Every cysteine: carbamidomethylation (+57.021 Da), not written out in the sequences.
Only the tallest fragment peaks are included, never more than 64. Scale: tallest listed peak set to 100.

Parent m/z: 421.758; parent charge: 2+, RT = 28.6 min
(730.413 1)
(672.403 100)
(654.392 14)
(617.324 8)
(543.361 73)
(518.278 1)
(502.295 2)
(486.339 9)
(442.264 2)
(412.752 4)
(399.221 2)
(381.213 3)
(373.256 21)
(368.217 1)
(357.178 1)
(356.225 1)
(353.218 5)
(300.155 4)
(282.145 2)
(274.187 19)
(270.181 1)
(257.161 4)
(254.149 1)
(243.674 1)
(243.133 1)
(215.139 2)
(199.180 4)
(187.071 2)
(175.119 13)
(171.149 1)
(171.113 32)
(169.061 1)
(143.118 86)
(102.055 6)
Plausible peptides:
  GLEGLVVR | 99%
Modifications: none | Monoisotopic mass: 841.5022 Da | Bond coverage: 6 of 7 | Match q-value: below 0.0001 | Species: Ferrimicrobium acidiphilum | Measured neutral mass: 841.501 Da | Residues the ladder does not order: G1-L2
Marked peaks:
672.403 y6
143.118 a2
543.361 y5
171.113 b2
373.256 y3
274.187 y2
654.392 y6-H2O
175.119 y1
486.339 y4
102.055 imm(E)
412.752 precursor-H2O++
300.155 b3
257.161 y2-NH3
282.145 b3-H2O
215.139 int. LE-CO
187.071 int. EG
399.221 int. EGLV
270.181 int. GLV
243.674 y4++
356.225 y3-NH3
357.178 b4
169.061 int. EG-H2O
243.133 int. LE

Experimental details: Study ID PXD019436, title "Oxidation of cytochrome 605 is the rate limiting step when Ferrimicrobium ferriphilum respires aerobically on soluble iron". Species of origin: Ferrimicrobium acidiphilum DSM 19497. Conditions of this sample: strain: DSM 19497; material: cells. The sample was digested using trypsin. Note that the data were acquired on Orbitrap Fusion with HCD fragmentation.